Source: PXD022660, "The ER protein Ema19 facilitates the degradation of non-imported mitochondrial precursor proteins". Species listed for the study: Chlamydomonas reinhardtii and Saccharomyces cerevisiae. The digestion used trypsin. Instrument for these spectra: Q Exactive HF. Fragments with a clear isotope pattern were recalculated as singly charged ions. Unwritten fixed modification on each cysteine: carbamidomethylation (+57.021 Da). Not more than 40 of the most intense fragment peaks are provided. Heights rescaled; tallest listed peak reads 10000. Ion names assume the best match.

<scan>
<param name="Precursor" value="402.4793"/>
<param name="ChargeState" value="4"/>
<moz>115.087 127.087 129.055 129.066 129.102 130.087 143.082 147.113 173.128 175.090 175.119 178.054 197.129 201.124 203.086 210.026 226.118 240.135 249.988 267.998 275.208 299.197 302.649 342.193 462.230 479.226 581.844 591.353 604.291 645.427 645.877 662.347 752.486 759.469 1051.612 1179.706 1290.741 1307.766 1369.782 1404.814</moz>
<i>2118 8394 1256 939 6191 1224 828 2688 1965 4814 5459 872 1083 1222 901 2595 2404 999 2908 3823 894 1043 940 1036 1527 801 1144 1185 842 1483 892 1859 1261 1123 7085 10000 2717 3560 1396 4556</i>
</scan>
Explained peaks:
| m/z | ion |
|---|---|
| 175.119 | y1 +R |
| 752.486 | y6 |
| 1051.612 | y10 |
| 1179.706 | y11 +K |
| 1307.766 | y12 +Q |
| 1404.814 | y13 +P |
| 203.086 | b2 +AM |
| 581.844 | y11-NH3^2 |
| 1290.741 | y12-NH3 |
| 645.877 | y12-NH3^2 |
| 175.090 | a2 |
| 197.129 | internal PV |
| 226.118 | internal PQ |
Best candidate: AMPQKGGNAPRPVKR
Certainty: very likely
Lower-ranked matches: none in contention
Elemental formula: C68H119N25O18S | Calculated mass: 1605.8886 Da | Mass error: -0.3 ppm | Matched intensity: 47% | Bonds covered: 6 of 14 | Observed mass: 1605.888 Da | Order taken from the database: A1-M2, G6-A9, P10-K14